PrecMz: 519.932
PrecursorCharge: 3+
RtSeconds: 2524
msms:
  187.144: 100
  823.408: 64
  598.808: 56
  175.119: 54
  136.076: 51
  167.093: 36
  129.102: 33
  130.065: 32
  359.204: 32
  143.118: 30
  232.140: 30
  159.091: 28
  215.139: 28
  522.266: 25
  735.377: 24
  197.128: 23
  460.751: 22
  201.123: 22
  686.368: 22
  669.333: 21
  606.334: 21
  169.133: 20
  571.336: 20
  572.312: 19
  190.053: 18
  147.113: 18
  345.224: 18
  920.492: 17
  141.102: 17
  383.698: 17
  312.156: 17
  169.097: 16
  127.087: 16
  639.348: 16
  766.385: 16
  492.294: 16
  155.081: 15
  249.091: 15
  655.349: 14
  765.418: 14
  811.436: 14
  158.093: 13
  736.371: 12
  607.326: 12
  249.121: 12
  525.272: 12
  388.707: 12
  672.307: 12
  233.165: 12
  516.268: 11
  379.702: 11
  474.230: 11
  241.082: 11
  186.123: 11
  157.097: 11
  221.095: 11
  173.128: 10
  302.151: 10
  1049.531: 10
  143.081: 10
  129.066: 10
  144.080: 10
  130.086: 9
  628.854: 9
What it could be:
  M(+15.99)TIFEK(+57.02)ENFIGR (prob. 70%)
Observed mass: 1556.774 Da
Peak identities: 175.119 y1 | 232.140 y2 | 345.224 y3 | 492.294 y4 | 606.334 y5 | 735.377 y6 | 920.492 y7 | 460.751 y7(2+) | 1049.531 y8 | 525.272 y8(2+) | 598.808 y9(2+) | 655.349 y10(2+) | 249.091 b2 | 823.408 b6 | 158.093 y1-NH3 | 516.268 y8-H2O(2+) | 221.095 a2

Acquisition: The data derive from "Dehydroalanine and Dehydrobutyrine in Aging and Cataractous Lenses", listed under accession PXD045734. Sample species: Homo sapiens. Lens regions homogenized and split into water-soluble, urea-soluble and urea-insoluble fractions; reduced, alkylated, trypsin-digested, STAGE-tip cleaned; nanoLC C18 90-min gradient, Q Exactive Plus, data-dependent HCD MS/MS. Recorded for this sample: material: lens fiber cells; extract: urea-insoluble fraction; lens region: outer nucleus. The digestion used trypsin. The peptide ions were fragmented by HCD.